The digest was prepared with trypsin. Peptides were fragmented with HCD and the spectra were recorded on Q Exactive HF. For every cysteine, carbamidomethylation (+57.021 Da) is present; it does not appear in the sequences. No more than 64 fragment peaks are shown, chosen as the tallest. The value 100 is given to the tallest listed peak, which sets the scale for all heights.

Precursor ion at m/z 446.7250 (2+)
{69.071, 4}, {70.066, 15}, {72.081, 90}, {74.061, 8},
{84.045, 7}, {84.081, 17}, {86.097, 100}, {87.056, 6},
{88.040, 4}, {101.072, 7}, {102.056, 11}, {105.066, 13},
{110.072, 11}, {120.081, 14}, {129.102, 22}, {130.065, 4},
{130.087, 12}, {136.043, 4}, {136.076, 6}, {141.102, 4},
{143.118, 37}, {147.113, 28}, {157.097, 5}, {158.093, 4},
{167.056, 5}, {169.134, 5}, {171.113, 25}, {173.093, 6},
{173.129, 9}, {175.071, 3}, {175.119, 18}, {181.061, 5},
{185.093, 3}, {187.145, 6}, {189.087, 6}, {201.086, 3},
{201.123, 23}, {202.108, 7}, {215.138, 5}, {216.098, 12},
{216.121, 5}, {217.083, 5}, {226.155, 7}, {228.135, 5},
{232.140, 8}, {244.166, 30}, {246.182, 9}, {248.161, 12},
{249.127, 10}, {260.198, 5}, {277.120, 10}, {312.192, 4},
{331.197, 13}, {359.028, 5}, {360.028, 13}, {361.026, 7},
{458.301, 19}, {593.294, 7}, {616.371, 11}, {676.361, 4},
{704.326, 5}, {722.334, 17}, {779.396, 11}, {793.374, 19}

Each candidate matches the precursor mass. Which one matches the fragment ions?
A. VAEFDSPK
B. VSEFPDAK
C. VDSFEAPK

Candidate A: VAEFDSPK. Totals of matched b and y ions: 7 for A, 2 for B and 3 for C.

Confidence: secure
Peak assignments:
147.11 y1
244.17 y2
331.20 y3
593.29 y5
722.33 y6
793.37 y7
171.11 b2
129.10 y1-H2O
130.09 y1-NH3
226.16 y2-H2O
704.33 y6-H2O
143.12 a2
70.07 P immonium
72.08 V immonium
84.05 E-H2O immonium
84.08 K-NH3 immonium
88.04 D immonium
102.06 E immonium
120.08 F immonium